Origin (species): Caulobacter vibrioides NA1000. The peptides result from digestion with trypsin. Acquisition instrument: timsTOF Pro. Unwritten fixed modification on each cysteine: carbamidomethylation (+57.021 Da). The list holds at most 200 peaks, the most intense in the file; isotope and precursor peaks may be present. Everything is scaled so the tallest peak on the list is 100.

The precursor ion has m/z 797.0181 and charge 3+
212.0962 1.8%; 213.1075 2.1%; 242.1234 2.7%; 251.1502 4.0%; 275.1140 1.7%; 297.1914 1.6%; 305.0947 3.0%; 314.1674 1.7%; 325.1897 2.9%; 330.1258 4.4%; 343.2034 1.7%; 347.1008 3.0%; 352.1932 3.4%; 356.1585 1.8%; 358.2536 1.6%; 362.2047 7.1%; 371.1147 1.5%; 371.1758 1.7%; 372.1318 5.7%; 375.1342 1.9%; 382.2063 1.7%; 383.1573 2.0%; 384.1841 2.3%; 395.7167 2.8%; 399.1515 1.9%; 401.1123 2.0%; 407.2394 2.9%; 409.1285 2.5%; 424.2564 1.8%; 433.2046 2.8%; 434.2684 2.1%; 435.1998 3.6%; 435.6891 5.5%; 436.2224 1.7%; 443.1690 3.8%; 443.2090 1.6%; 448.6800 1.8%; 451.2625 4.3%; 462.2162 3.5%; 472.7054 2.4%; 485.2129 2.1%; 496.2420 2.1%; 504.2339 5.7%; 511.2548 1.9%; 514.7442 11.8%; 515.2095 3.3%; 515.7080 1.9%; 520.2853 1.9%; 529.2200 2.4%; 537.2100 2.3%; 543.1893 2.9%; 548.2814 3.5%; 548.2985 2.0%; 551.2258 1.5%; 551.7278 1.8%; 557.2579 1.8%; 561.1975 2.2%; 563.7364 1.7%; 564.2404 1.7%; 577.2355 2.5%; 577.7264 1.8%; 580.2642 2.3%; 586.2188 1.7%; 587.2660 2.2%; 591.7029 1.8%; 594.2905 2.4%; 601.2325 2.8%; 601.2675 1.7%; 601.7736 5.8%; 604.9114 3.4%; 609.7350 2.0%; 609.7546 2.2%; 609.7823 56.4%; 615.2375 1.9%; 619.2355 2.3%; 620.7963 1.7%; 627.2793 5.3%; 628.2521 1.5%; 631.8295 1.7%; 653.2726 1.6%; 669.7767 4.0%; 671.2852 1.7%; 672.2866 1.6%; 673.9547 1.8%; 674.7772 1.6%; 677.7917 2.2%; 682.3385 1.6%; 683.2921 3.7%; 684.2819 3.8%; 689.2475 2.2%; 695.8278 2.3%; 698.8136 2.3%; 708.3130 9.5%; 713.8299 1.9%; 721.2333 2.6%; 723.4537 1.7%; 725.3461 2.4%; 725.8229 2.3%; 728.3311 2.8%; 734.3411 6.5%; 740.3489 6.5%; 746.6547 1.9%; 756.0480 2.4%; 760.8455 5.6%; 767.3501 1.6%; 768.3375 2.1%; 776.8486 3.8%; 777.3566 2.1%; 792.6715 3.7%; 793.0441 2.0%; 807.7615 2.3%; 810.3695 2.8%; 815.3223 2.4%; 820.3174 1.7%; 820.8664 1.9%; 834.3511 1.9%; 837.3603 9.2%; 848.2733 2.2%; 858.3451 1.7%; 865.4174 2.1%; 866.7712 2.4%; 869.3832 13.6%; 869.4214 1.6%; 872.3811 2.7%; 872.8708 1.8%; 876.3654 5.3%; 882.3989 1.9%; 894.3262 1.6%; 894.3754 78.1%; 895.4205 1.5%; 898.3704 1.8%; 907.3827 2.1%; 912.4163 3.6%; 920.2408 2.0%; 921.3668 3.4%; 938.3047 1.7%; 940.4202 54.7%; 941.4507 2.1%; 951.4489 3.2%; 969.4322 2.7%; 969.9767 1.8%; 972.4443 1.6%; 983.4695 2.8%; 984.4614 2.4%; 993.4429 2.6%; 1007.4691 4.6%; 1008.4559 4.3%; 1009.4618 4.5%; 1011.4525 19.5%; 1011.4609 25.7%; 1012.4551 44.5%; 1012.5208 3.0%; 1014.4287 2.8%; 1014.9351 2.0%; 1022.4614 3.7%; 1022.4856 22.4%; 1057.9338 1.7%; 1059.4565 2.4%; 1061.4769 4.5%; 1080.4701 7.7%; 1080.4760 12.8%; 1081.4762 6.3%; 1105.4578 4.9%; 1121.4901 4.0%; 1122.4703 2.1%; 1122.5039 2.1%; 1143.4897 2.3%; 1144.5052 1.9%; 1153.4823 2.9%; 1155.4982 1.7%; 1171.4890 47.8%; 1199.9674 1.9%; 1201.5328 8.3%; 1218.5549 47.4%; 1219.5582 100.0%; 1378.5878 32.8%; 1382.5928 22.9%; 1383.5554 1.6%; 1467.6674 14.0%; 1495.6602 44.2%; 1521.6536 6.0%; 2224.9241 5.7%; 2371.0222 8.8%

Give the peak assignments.
362.2047 -> y3 | 548.2814 -> y4 | 708.3130 -> y5 | 837.3603 -> y6 | 894.3754 -> y7 | 1007.4691 -> y8 | 504.2339 -> y8++ | 1121.4901 -> y9 | 1218.5549 -> y10 | 609.7823 -> y10++ | 1378.5878 -> y11 | 760.8455 -> y13++ | 251.1502 -> b2 | 352.1932 -> b3 | 451.2625 -> b4 | 740.3489 -> b6 | 869.3832 -> b7 | 435.1998 -> b7++ | 940.4202 -> b8 | 1011.4525 -> b9 | 1171.4890 -> b10 | 1382.5928 -> b12 | 1495.6602 -> b13 | 776.8486 -> b14++ | 921.3668 -> b16++ | 1014.4287 -> b17++ | 1057.9338 -> b18++ | 820.3174 -> y6-NH3 | 876.3654 -> y7-H2O | 1201.5328 -> y10-NH3 | 601.2675 -> y10-NH3++ | 993.4429 -> b9-H2O | 1153.4823 -> b10-H2O | 577.2355 -> b10-H2O++ | 683.2921 -> b12-NH3++ | 768.3375 -> b14-NH3++ | 2224.9241 -> b19-H2O | 1143.4897 -> a10 | 1467.6674 -> a13 | 325.1897 -> int PNI | 347.1008 -> int GEC | 372.1318 -> int CPN | 382.2063 -> int PNIG | 443.1690 -> int ACPN | 511.2548 -> int PNIGE | 671.2852 -> int PNIGEC | 777.3566 -> b14++ isotope | 1014.9351 -> b17++ isotope

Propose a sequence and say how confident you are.
LHTVCEEAACPNIGECWSQK (secure)

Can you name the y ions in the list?
y3, y4, y5, y6, y7, y8, y9, y10, y11 and y13.

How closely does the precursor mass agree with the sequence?
That is an error of +1.2 ppm, since the calculated m/z is 797.0172.

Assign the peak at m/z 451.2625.
The ion at m/z 451.2625 is b4, corresponding to the first 4 residues (LHTV), charge 1+.

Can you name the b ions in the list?
b2, b3, b4, b6, b7, b8, b9, b10, b12, b13, b14, b16, b17 and b18.